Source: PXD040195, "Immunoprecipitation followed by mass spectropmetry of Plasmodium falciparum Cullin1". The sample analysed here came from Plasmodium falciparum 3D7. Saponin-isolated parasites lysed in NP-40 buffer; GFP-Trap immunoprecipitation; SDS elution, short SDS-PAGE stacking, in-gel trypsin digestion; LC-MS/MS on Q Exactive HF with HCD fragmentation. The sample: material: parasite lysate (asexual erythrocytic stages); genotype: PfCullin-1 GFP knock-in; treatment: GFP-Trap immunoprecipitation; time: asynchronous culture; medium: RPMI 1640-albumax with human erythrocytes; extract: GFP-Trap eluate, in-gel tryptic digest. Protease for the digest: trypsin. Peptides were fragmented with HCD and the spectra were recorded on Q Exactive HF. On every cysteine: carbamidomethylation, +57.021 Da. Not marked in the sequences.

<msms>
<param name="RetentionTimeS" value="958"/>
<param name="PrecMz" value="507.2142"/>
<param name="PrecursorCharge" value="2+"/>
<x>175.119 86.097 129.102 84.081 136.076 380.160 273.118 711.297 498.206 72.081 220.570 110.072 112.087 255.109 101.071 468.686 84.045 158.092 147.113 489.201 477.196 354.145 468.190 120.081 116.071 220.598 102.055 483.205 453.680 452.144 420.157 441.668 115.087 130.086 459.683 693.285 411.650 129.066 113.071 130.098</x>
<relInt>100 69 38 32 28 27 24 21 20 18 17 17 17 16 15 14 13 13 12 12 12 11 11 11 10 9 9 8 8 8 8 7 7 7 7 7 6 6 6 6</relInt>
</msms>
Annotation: nothing assigned
Call: unknown
Precursor neutral mass: 1012.414 Da